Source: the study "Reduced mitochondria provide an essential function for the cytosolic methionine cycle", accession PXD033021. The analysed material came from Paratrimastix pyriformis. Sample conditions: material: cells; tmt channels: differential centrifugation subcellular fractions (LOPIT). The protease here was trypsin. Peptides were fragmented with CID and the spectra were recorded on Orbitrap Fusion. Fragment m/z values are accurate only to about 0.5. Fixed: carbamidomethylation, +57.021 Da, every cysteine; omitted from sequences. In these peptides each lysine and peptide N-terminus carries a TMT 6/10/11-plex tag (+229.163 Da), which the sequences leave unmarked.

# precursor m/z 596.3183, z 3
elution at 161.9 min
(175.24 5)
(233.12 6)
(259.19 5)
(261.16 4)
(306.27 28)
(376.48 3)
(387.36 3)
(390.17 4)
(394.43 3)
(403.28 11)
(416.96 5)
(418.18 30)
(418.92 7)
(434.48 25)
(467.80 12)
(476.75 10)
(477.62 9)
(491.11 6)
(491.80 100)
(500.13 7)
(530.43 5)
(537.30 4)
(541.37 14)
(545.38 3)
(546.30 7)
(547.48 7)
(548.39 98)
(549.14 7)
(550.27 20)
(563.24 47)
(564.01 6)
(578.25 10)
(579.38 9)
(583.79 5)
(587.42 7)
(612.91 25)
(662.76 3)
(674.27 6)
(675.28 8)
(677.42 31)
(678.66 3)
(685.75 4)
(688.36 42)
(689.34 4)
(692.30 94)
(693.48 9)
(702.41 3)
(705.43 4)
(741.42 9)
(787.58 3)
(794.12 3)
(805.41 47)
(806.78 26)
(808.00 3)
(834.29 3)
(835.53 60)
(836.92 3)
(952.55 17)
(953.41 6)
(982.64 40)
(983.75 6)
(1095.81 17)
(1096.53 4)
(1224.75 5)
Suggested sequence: TPLFFFLEEQMR
Certainty: 99%
PTMs: only the fixed ones; Explained intensity: 81%; Backbone bonds with an ion: 9 of 11; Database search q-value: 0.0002; Taxon: Paratrimastix pyriformis; Stretches of unproven order: T1-L3
Fragment ions:
ion	m/z
y1	175.24
y2	306.27
y3	434.48
y4	563.24
y5	692.30
y6	805.41
y6^2	403.28
y7	952.55
y7^2	476.75
y8^2	550.27
b3	541.37
b4	688.36
b5	835.53
b6	982.64
b6^2	491.80
b7	1095.81
b7^2	548.39
b8	1224.75
b8^2	612.91
b9^2	677.42
b10^2	741.42
b11^2	806.78
y4-H2O	545.38
y4-NH3	546.30
y5-H2O	674.27
y5-NH3	675.28
y7-H2O^2	467.80
b4 isotope	689.34
y5 isotope	693.48
y7 isotope	953.41
b6 isotope	983.75